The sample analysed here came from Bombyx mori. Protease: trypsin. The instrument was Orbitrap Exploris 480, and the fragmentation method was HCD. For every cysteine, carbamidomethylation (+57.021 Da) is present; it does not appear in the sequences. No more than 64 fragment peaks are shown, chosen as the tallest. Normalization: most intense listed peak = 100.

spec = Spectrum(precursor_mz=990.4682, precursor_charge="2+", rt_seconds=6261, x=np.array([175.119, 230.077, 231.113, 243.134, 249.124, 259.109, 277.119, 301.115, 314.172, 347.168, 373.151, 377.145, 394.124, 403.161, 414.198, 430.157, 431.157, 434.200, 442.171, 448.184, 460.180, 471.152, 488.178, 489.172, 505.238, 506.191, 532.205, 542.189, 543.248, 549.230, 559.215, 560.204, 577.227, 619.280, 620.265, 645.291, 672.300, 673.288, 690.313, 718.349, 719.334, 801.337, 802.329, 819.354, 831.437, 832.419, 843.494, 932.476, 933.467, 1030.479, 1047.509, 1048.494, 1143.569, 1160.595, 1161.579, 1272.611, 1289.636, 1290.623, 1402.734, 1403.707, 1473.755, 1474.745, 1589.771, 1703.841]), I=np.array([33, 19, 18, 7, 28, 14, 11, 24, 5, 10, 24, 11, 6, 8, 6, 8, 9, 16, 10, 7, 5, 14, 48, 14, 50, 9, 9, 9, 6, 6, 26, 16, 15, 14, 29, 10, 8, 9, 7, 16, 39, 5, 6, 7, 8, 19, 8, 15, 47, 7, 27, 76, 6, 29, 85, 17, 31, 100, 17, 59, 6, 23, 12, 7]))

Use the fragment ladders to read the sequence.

Precursor m/z = 990.4682, charge = 2+, neutral mass = 1978.922 Da.

y ions, from the C-terminus, starting at water plus a proton (19.018):
y1 175.119: +156.101 = R
y3 347.168: +172.049 = tentatively D + G, order unknown
y4 434.200: +87.032 = S
y5 505.238: +71.038 = A
y6 620.265: +115.027 = a gap consistent with D
y7 719.334: +99.069 = V
y8 832.419: +113.085 = L/I
y9 933.467: +101.048 = T
y10 1048.494: +115.027 = D
y11 1161.579: +113.085 = L/I
y12 1290.623: +129.044 = E
y13 1403.707: +113.084 = L/I
y14 1474.745: +71.038 = A
y15 1589.771: +115.026 = D
End of the y ladder to MH+: 390.16 = an open gap

b series | from N-terminus | start H+ (1.007):
b2 277.119: +276.112 = tentatively E + F, order unknown
b4 506.191: +229.072 = tentatively D + N, order unknown
b5 577.227: +71.036 = A
b6 690.313: +113.086 = L/I
b7 819.354: +129.041 = E

The complement of y 1589.771 lies 114.05 from b 277.119: N

What the steps support is [gap 276.112]NDALELDTLV[gap 115.027]AS[gap 172.049]R; they leave the rest open. Read L as L or I.

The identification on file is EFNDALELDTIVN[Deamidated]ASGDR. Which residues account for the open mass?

EF accounts for the 276.112 gap (calc. 276.111).
N[Deamidated] accounts for the 115.027 gap (calc. 115.027).
GD accounts for the 172.049 gap (calc. 172.048).
Its calculated mass is 1978.912 Da, and the precursor gives 1978.922.

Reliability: almost certain
Assigned peaks: y(1) at 175.12, int ND at 230.08, int LE at 243.13, a(2) at 249.12, b(2)-H2O at 259.11, b(2) at 277.12, int NDA at 301.12, int ALE at 314.17, y(3) at 347.17, b(3)-H2O at 373.15, int FND at 377.15, int NDAL at 414.20, y(4) at 434.20, int FNDA at 448.18, b(4)-H2O at 488.18, y(5) at 505.24, b(4) at 506.19, a(5) at 549.23, b(5)-H2O at 559.22, b(5)-NH3 at 560.20, b(5) at 577.23, y(6) at 620.27, b(6)-H2O at 672.30, b(6)-NH3 at 673.29, b(6) at 690.31, y(7) at 719.33, b(7)-H2O at 801.34, b(7)-NH3 at 802.33, b(7) at 819.35, y(8) at 832.42, y(9) at 933.47, y(10)-H2O at 1030.48, y(10) at 1048.49, y(11)-H2O at 1143.57, y(11) at 1161.58, y(12)-H2O at 1272.61, y(12) at 1290.62, y(13) at 1403.71, y(14) at 1474.75, y(15) at 1589.77